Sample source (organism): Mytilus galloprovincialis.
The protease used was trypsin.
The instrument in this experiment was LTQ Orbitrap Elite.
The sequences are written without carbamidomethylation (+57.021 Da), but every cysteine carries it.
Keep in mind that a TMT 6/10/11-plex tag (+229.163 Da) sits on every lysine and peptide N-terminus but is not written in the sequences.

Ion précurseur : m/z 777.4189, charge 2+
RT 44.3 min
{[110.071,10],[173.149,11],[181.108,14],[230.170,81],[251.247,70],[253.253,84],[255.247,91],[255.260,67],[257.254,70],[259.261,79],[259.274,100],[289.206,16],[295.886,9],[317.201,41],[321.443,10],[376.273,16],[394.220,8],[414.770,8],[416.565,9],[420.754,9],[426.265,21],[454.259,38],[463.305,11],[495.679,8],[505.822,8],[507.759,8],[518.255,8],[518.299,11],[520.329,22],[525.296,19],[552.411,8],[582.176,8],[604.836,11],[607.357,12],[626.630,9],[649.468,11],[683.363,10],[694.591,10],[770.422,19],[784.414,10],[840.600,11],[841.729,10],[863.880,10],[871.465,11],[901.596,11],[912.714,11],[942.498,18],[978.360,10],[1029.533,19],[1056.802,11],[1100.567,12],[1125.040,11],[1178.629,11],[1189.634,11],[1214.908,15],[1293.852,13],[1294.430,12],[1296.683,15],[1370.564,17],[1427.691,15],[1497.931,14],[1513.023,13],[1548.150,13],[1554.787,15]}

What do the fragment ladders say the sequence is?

Since the precursor at m/z 777.4189 has charge 2+, its neutral mass is 1552.823 Da.

y series read C-terminus first; origin at water plus a proton (19.018):
y1 376.273: +357.255 = K(+229.16)
y2 463.305: +87.032 = S
y3 520.329: +57.024 = G
y4 607.357: +87.028 = S
y5 770.422: +163.065 = Y
y6 871.465: +101.043 = T
y7 942.498: +71.033 = A
y8 1029.533: +87.035 = S
y9 1100.567: +71.034 = A
Last y ion to MH+: 453.26 = maybe H + S, after taking off the terminal +229.16; order not shown

Series: b; read from: N-terminus; start: a proton (1.007):
b1 317.201: +316.194 = S with the terminal +229.16
b2 454.259: +137.058 = H
b3 525.296: +71.037 = A
b5 683.363: +158.067 = maybe A + S, or G + T; order not shown
b6 784.414: +101.051 = T

The matched sequence, SHASATYSGSK, has a theoretical mass of 1552.825 Da.

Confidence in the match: confident
Labelled peaks: 110.071 is H immonium, 230.170 is whole tag, 289.206 is a1+, 317.201 is b1+, 376.273 is y1+, 426.265 is a2+, 454.259 is b2+, 463.305 is y2+, 520.329 is y3+, 525.296 is b3+, 607.357 is y4+, 683.363 is b5+, 770.422 is y5+, 784.414 is b6+, 871.465 is y6+, 942.498 is y7+, 1029.533 is y8+, 1100.567 is y9+